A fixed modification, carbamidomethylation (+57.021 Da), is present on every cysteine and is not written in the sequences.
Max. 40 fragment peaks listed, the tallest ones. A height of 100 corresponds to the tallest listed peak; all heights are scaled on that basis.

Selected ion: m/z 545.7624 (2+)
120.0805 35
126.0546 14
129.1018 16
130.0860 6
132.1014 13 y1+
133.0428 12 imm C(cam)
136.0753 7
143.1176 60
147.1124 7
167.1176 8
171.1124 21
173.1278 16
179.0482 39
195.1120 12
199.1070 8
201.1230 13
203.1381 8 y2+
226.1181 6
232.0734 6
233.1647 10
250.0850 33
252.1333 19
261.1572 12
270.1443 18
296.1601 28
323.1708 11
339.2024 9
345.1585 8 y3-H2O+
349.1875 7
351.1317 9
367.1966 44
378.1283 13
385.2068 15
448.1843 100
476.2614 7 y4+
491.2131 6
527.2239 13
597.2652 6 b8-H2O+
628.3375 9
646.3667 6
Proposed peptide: DGSGVGAALCAL
Conf.: favoured
Not ruled out: nothing close
Observed mass: 1089.510 Da

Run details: Digestion of the proteins employed trypsin. Fragmentation type: HCD.